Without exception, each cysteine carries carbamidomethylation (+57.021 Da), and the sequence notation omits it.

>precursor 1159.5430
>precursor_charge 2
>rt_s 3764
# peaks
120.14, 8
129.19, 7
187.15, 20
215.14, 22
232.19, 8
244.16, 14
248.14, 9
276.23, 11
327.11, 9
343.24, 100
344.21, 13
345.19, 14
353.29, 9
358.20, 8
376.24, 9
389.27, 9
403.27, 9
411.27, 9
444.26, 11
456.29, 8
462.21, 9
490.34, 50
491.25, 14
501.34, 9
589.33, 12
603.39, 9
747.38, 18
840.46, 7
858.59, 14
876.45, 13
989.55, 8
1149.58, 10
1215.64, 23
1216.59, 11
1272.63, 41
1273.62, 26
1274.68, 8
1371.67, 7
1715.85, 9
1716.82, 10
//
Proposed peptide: DVQFLPSCVGPEIESACANPK
Estimated confidence: 99%
Alternatives: none
PTMs: only the fixed ones; Molecular formula: C99H156N26O34S2; Share of listed intensity explained: 75%; Backbone bonds with an ion: 13 of 20; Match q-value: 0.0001; Protein's organism: Exaiptasia diaphana; Residues whose order the peaks leave open: D1-V2, P6-C8, P11-E12, S15-A16, C17-A18, P20-K21
Fragment annotation: [(120.14, "imm(F)"), (129.19, "y1-H2O"), (187.15, "a2"), (215.14, "b2"), (244.16, "y2"), (343.24, "b3"), (358.20, "y3"), (411.27, "y4-H2O"), (462.21, "a4"), (490.34, "b4"), (491.25, "b4 isotope"), (589.33, "y5"), (603.39, "b5"), (747.38, "y7"), (858.59, "y16^2"), (876.45, "y8"), (989.55, "y9"), (1215.64, "y11"), (1216.59, "y11 isotope"), (1272.63, "y12"), (1273.62, "y12 isotope"), (1371.67, "y13"), (1715.85, "y16"), (1716.82, "y16 isotope")]

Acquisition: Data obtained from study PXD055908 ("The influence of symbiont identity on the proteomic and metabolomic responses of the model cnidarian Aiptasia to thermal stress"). The origin of the sample is Exaiptasia diaphana. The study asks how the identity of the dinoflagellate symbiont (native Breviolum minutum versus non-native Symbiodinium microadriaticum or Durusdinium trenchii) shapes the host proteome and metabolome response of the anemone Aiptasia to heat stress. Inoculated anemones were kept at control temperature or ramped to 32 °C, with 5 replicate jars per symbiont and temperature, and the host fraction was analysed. Sample details: material: host tissue fraction (symbionts removed). The proteins underwent trypsin digestion. Acquisition details: instrument Orbitrap Fusion Lumos, fragmentation HCD. Fragment m/z values are accurate only to about 0.5.